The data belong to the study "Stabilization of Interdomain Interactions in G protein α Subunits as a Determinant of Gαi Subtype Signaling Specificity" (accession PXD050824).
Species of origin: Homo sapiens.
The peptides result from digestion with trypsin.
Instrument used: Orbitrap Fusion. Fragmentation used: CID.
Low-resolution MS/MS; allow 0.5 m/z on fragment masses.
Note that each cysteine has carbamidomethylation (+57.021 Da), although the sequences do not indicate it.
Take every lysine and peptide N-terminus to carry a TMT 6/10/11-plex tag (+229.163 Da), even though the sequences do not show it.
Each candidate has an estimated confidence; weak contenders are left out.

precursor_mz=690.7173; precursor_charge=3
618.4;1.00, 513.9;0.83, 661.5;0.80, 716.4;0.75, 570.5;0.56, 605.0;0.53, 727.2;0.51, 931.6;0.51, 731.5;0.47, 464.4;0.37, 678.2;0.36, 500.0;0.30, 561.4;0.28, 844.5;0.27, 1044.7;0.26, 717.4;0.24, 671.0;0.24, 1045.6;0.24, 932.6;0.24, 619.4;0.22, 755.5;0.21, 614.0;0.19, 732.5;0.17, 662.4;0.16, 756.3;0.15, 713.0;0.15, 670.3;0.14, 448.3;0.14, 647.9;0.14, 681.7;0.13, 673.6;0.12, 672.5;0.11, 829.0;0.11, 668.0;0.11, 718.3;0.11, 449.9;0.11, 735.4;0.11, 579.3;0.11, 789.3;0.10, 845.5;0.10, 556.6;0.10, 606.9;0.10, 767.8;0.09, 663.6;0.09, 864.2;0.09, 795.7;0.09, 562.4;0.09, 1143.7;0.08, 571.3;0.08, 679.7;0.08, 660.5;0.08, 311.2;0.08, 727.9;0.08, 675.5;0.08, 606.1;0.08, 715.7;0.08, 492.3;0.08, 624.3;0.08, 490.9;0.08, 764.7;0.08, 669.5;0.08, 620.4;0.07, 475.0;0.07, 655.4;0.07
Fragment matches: y5 at 618.4, b7^2 at 513.9, b10-18^2 at 661.5, b4 at 716.4, b8^2 at 570.5, b9-18^2 at 605.0, b11^2 at 727.2, y8 at 931.6, y6 at 731.5, a2 at 464.4, y12^2 at 678.2, y7 at 844.5, y9 at 1044.7, b4+i at 717.4, y8+i at 932.6, y5+i at 619.4, b12^2 at 755.5, b9^2 at 614.0, y6+i at 732.5, b10^2 at 670.3, y3 at 448.3, b3 at 579.3, y7+i at 845.5, y10 at 1143.7, b2 at 492.3
Peptide: DFSHPNVLSLLGICLR (secure)
Formula: C90[13C]4H153N24[15N]O25S; Monoisotopic mass: 2069.1295 Da; Matched intensity: 67%; Protein: Hepatocyte growth factor receptor (MET, P08581); Protein positions: 1133-1148; Neutral mass: 2069.130 Da